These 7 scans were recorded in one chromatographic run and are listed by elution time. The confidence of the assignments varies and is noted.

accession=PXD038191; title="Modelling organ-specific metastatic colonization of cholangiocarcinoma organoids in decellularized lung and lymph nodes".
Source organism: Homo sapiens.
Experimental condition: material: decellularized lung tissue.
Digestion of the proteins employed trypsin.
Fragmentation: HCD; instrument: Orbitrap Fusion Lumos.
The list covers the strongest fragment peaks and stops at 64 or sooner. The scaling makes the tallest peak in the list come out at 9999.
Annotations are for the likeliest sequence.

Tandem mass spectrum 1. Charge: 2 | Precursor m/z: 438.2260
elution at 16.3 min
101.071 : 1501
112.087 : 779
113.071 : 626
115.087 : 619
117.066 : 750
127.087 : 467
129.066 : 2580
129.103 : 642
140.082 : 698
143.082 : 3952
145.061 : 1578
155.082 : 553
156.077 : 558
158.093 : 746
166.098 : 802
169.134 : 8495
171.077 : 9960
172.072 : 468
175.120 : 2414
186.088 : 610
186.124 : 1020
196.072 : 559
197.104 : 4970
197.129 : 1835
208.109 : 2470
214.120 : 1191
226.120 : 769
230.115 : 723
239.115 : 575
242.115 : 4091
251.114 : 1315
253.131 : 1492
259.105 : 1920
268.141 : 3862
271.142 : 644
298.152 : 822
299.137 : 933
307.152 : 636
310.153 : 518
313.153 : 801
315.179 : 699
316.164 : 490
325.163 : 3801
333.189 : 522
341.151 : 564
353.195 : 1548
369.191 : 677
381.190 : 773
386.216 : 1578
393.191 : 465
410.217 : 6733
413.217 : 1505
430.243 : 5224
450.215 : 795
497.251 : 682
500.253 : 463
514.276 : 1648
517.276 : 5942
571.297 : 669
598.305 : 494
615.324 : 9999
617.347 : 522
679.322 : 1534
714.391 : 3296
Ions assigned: nothing assigned
Candidate peptides: no peptide assigned

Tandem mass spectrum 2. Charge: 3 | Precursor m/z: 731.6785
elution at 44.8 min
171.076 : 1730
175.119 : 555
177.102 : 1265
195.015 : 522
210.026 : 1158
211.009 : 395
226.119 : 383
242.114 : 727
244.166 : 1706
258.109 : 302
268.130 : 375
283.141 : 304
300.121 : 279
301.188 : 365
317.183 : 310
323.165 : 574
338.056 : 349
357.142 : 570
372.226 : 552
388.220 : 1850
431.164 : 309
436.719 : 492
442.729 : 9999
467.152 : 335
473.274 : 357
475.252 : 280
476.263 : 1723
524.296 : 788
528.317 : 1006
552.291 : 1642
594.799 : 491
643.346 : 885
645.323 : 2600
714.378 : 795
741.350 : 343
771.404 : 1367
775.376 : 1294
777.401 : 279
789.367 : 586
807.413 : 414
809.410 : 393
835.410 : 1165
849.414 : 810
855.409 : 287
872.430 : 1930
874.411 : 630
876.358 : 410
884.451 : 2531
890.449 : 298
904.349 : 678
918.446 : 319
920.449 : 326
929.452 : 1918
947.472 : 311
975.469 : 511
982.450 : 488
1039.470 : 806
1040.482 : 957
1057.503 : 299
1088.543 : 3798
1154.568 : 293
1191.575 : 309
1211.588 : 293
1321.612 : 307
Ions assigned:
m/z 175.12: y1 +R
m/z 476.26: y4 +PGF
m/z 775.38: y7 +P[Oxidation]GE
m/z 872.43: y8 +P
m/z 436.72: y8^2+
m/z 929.45: y9 +G
m/z 1057.50: y10 +Q
m/z 1154.57: y11 +P
m/z 1211.59: y12 +G
m/z 552.29: b6
m/z 835.41: b9 +PGE
m/z 982.45: b10 +M[Oxidation]
m/z 1039.47: b11 +G
m/z 1321.61: b14 +PQG
m/z 855.41: y8-NH3
m/z 1040.48: y10-NH3
m/z 918.45: b10-CH4SO
m/z 975.47: b11-CH4SO
m/z 524.30: a6
m/z 807.41: a9
m/z 226.12: int. GAP
m/z 242.11: int. P[Oxidation]GA
m/z 268.13: int. GPP[Oxidation]
m/z 283.14: int. GPQ
m/z 300.12: int. P[Oxidation]GE
m/z 431.16: int. PGEM[Oxidation]
Candidate peptides: {"RGPP[Oxidation]GAPGEM[Oxidation]GPQGPP[Oxidation]GEPGFR": 0.35, "none of these": 0.65}

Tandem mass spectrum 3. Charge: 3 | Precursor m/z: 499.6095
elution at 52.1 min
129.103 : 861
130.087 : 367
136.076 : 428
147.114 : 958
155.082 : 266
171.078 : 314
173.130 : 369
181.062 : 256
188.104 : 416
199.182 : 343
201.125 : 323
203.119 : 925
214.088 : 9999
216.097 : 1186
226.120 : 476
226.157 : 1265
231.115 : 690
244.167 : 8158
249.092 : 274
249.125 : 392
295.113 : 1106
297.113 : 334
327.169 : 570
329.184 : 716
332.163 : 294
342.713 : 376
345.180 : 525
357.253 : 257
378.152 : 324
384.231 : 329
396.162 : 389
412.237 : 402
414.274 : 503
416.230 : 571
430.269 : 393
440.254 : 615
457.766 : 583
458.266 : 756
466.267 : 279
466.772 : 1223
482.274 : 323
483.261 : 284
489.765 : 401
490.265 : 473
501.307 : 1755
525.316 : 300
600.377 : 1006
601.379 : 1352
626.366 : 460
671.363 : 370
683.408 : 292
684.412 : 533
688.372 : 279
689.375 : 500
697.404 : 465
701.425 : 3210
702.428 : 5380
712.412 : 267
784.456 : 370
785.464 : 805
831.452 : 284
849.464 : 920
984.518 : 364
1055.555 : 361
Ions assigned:
m/z 147.11: y1 +K
m/z 412.24: y4 +GHA
m/z 525.32: y5 +L
m/z 626.37: y6 +T
m/z 697.40: y7 +A
m/z 984.52: y10 +GTE
m/z 1055.56: y11 +A
m/z 216.10: b2 +SQ
m/z 329.18: b3 +L
m/z 129.10: y1-H2O
m/z 130.09: y1-NH3
m/z 201.13: y2-NH3
m/z 188.10: a2
Candidate peptides: {"SQLLAGTEATLGHAK": 0.90}
Theoretical neutral mass: 1495.7995 Da
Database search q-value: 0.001
Taxon: Homo sapiens
Order not shown by the fragments: S1-Q2, G6-E8, G12-A14

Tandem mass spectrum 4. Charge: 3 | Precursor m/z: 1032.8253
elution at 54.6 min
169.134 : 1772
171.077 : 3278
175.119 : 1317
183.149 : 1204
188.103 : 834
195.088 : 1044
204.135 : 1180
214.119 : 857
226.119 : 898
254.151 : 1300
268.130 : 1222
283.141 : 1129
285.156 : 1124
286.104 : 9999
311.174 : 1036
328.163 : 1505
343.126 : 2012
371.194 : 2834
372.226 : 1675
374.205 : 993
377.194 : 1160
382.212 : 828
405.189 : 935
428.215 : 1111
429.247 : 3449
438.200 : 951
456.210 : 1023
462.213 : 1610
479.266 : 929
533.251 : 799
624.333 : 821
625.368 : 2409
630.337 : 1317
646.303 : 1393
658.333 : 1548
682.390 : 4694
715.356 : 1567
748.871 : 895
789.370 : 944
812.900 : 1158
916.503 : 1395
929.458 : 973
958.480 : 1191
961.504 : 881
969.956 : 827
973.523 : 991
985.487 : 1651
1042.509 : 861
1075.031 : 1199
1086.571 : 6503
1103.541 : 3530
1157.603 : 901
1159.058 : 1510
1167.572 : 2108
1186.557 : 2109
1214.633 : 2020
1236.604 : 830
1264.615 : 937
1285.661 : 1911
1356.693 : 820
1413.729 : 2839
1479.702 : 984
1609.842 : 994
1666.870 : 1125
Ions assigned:
m/z 175.12: y1 +R
m/z 533.25: y5
m/z 646.30: y6 +P[Oxidation]
m/z 929.46: y9 +P[Oxidation]GL
m/z 1186.56: y12 +P[Oxidation]GS
m/z 748.87: y15^2+ +PGR
m/z 812.90: y17^2+ +GA
m/z 969.96: y20^2+ +GQE
m/z 1075.03: y22^2+ +PI
m/z 1103.54: y23^2+ +G
m/z 1167.57: y24^2+ +Q
m/z 1264.62: y26^2+ +GH
m/z 328.16: y3-NH3
m/z 1479.70: y15-NH3
m/z 1159.06: y24-NH3^2+
m/z 226.12: int. GAP
m/z 283.14: int. QGP
m/z 371.19: int. SP[Oxidation]GL
m/z 428.22: int. IGQE
Candidate peptides: {"GDEGPIGHQGPIGQEGAPGRP[Oxidation]GSP[Oxidation]GLP[Oxidation]GMP[Oxidation]GR": 0.35, "none of these": 0.65}

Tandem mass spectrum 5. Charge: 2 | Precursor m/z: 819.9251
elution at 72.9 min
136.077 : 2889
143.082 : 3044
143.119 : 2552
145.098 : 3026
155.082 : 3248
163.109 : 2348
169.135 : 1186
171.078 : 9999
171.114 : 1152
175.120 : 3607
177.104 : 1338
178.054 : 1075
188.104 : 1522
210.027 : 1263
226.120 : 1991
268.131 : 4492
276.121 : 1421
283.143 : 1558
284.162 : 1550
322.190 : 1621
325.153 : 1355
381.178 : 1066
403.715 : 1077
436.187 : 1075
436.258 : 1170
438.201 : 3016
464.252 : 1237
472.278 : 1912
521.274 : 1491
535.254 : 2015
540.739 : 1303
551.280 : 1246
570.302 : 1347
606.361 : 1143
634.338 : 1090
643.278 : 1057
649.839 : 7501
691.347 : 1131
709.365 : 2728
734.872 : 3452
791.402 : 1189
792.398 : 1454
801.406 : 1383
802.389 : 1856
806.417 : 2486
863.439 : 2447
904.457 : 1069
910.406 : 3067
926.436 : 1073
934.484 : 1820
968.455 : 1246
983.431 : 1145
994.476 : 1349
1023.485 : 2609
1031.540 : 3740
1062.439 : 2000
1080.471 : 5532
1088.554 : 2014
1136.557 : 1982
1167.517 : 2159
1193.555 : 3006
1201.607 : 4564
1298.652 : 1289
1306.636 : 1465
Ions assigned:
m/z 934.48: y8
m/z 1031.54: y9 +P
m/z 1088.55: y10 +G
m/z 1201.61: y11 +P[Oxidation]
m/z 1298.65: y12 +P
m/z 649.84: y12^2+
m/z 734.87: y14^2+ +P[Oxidation]G
m/z 791.40: y15^2+ +L
m/z 171.11: b2 +GL
m/z 284.16: b3 +P[Oxidation]
m/z 551.28: b6 +GPP[Oxidation]
m/z 634.34: y5-NH3
m/z 143.12: a2
m/z 268.13: int. P[Oxidation]GP
m/z 325.15: int. GPP[Oxidation]G
m/z 381.18: int. P[Oxidation]GPP[Oxidation]
m/z 535.25: int. P[Oxidation]GPP[Oxidation]GP
m/z 136.08: Imm-Y
Candidate peptides: {"GLP[Oxidation]GPP[Oxidation]GPP[Oxidation]GP[Oxidation]YDIIK": 0.70, "none of these": 0.30}

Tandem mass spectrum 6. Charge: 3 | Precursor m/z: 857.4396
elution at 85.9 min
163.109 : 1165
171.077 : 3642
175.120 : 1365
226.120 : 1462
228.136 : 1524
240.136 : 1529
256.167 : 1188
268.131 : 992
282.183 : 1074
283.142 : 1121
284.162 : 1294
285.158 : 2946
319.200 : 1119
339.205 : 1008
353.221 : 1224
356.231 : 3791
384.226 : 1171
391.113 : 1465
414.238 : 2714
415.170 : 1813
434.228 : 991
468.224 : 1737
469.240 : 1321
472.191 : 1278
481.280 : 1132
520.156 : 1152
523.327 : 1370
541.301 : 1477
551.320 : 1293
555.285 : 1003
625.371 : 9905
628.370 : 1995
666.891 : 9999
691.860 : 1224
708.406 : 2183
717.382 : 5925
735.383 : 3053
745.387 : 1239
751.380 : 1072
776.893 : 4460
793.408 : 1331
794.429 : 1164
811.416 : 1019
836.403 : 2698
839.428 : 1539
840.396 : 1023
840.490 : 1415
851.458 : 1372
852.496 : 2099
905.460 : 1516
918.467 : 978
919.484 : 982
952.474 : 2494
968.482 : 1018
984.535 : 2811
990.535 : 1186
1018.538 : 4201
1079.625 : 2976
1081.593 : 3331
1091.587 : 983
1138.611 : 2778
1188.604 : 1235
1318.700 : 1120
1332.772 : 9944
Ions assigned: nothing assigned
Candidate peptides: no reliable match

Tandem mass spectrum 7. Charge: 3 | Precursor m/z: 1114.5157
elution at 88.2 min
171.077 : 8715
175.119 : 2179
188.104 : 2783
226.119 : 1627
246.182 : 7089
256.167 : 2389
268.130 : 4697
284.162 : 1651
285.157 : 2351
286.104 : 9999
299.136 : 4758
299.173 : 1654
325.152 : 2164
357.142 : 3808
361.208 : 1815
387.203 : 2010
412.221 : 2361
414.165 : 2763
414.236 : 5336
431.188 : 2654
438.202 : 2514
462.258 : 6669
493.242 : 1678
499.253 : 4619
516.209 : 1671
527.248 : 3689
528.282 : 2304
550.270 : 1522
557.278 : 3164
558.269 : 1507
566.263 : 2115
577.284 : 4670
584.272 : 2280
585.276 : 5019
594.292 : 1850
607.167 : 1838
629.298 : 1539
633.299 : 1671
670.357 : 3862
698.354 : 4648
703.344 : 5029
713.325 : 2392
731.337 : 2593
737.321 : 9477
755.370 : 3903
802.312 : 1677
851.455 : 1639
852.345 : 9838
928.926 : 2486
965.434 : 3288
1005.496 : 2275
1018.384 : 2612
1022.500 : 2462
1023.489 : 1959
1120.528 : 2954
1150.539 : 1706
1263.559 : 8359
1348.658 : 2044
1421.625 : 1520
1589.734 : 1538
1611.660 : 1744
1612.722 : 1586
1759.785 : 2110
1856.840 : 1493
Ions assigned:
m/z 246.18: y2 +VK
m/z 361.21: y3 +D
m/z 462.26: y4 +T
m/z 577.28: y5 +D
m/z 737.32: y6 +C[Carbamidomethyl]
m/z 852.35: y7 +D
m/z 965.43: y8 +I
m/z 1263.56: y11 +P[Oxidation]GQ
m/z 1421.63: y13 +GT
m/z 1589.73: y15 +PA
m/z 1759.79: y17 +P[Oxidation]G
m/z 1856.84: y18 +P
m/z 928.93: y18^2+
m/z 731.34: b8
m/z 713.33: b8-H2O
m/z 703.34: a8
m/z 226.12: int. GPA
m/z 268.13: int. P[Oxidation]GP
m/z 284.16: int. GLP[Oxidation]
m/z 286.10: int. P[Oxidation]GD
m/z 299.14: int. P[Oxidation]GQ
m/z 299.17: int. GQI
m/z 325.15: int. GPP[Oxidation]G
m/z 357.14: int. P[Oxidation]GDA
m/z 412.22: int. P[Oxidation]GQI
m/z 414.17: int. P[Oxidation]GDAG
m/z 438.20: int. P[Oxidation]GPP[Oxidation]G
m/z 493.24: int. PP[Oxidation]GPAG
m/z 527.25: int. P[Oxidation]GQID
m/z 528.28: int. PP[Oxidation]GFL
Candidate peptides: {"GFP[Oxidation]GDAGLP[Oxidation]GPP[Oxidation]GFLGPP[Oxidation]GPAGTP[Oxidation]GQIDC[Carbamidomethyl]DTDVK": 0.30, "none of these": 0.70}